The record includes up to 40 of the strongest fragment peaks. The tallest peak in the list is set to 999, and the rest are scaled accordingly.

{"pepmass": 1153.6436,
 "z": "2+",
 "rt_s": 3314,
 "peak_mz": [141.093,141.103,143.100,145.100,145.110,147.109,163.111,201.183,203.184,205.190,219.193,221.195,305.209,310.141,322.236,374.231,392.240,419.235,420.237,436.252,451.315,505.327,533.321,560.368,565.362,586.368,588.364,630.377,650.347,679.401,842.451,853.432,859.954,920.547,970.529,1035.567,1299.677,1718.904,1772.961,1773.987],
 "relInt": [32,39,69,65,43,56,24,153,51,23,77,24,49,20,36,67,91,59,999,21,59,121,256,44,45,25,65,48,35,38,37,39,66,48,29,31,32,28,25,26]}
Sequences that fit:
* [iTRAQ8plex]-DLPPDTTLLDLQNNK[iTRAQ8plex] as its M+1 isotope [90%]
Molecular formula: C87[13C]14H169N25[15N]2O33 | Calculated mass: 2304.2786 Da | Cleavages seen: 9 of 14 | Residues whose order the peaks leave open: P4-D5, T6-L9, L11-Q12
Ion assignments:
451.315	y1
565.362	y2
679.401	y3
920.547	y5
1035.567	y6
1772.961	y13
420.237	b1
533.321	b2
630.377	b3
842.451	b5
392.240	a1
505.327	a2
310.141	int PPD
305.209	whole tag

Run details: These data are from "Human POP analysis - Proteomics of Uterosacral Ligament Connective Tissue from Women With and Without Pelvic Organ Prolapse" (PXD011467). The material is from Homo sapiens. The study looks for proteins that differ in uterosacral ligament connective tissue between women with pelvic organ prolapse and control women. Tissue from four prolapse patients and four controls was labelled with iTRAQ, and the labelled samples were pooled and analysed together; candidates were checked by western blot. Conditions of this sample: material: uterosacral ligament connective tissue. Proteolysis was carried out with trypsin. MS instrument: Q Exactive.